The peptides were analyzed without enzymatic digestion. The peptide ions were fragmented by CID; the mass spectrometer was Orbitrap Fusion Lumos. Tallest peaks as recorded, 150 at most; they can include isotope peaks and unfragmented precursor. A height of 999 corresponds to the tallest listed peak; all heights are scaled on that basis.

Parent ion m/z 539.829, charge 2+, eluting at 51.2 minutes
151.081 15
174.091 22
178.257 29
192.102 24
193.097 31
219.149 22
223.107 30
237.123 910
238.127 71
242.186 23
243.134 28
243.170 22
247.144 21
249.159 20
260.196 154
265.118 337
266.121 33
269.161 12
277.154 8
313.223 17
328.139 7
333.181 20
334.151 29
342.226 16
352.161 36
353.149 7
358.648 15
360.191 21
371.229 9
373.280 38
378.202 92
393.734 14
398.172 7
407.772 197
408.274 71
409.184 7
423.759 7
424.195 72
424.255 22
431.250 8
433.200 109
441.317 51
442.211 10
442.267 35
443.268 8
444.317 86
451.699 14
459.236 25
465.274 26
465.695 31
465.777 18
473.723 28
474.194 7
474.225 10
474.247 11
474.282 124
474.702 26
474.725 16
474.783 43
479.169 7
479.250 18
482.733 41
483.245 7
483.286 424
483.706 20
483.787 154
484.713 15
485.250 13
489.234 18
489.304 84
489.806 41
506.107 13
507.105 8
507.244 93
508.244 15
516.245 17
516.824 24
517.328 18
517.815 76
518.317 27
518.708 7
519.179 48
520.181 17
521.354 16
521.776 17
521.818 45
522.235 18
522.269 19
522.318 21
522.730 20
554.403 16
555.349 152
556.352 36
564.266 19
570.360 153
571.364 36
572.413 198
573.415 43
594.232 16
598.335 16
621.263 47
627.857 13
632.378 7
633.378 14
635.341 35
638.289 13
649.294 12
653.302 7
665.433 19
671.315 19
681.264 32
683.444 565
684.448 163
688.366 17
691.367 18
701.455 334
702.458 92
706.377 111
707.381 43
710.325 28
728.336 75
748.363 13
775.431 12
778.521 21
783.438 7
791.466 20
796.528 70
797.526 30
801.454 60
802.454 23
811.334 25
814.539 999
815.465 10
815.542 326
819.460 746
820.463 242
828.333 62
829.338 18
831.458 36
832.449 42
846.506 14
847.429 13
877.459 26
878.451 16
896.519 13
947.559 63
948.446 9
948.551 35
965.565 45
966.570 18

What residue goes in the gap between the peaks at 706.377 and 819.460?
The observed gap, 113.083, agrees with the residue mass of leucine or isoleucine (L/I), 113.084.

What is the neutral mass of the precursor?
First m/z − 1.00728, then × 2: 1077.643 Da.

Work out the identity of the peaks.
y2 +KI at 260.196, y3 +I at 373.280, y4 +A at 444.317, y5 +K at 572.413, y6 +E at 701.455, y7 +L at 814.539, y7^2+ at 407.772, y8^2+ +Y at 489.304, b2 +TY at 265.118, b3 +L at 378.202, b4 +E at 507.244, b5 +K at 635.341, b6 +A at 706.377, b7 +I at 819.460, b8 +K at 947.559, b8^2+ at 474.282, y2-H2O at 242.186, y2-NH3 at 243.170, y6-H2O at 683.444, y6-H2O^2+ at 342.226, y7-H2O at 796.528, b3-H2O at 360.191, b4-H2O at 489.234, b6-H2O at 688.366, b7-H2O at 801.454, b8-H2O^2+ at 465.274, a2 at 237.123, a4 at 479.250, a7 at 791.466, internal LE at 243.134, internal YL-CO at 249.159, internal YL at 277.154, internal KAI at 313.223, internal LEK at 371.229, internal KAIK at 441.317, internal LEKA at 442.267, a2 13C at 238.127, b2 13C at 266.121, y7^2+ 13C at 408.274, internal LEKA 13C at 443.268, b8-H2O^2+ 13C at 465.777, b8^2+ 13C at 474.783, y8^2+ 13C at 489.806, b4 13C at 508.244, y5 13C at 573.415, y6-H2O 13C at 684.448, y6 13C at 702.458, b6 13C at 707.381, y7-H2O 13C at 797.526, b7-H2O 13C at 802.454, y7 13C at 815.542, b7 13C at 820.463

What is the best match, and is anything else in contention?
  TYLEKAIKI | high

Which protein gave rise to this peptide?
Ubiquitin carboxyl-terminal hydrolase 7 (USP7, Q93009), residues 1092 to 1100.

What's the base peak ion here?
The peak at m/z 814.539 is y7: the last 7 residues (LEKAIKI), charge 1+.